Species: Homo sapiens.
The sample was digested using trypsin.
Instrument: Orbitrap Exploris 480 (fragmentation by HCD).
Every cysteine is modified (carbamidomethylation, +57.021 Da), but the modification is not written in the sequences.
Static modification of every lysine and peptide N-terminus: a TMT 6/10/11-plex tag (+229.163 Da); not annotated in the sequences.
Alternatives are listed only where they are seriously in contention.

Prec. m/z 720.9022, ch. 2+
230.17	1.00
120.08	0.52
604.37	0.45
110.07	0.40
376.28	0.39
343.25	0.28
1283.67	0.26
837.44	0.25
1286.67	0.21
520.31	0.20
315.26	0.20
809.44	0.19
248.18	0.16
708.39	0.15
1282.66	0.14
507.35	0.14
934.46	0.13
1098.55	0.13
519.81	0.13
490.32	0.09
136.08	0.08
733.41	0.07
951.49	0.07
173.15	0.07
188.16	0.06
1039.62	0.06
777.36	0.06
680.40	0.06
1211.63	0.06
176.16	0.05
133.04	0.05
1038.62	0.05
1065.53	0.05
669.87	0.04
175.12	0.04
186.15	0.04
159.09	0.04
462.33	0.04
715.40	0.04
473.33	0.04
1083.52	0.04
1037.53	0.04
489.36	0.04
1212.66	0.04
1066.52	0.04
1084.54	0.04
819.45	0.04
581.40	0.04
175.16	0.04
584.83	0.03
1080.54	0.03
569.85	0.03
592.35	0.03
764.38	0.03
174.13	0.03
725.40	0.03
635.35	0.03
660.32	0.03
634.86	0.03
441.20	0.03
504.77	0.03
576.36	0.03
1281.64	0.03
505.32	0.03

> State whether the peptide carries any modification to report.
Modified: yes (dioxidation on W3).

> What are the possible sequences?
LFW(diox)EPMK (fairly high, 90%)

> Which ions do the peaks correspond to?
Imm-F 120.08 | Imm-W 159.09 | intact tag 230.17 | a1+ 315.26 | b1+ 343.25 | y1+ 376.28 | a2+ 462.33 | b2+ 490.32 | y3+ 604.37 | a3+ 680.40 | b3+ 708.39 | y4-H2O+ 715.40 | y4+ 733.41 | a4+ 809.44 | b4+ 837.44 | y5-NH3+ 934.46 | y5+ 951.49 | a6+ 1037.53 | b6+ 1065.53 | y6-H2O+ 1080.54 | y6+ 1098.55

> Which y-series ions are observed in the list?
y1, y3, y4, y5 and y6.

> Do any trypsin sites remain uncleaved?
The peptide contains none.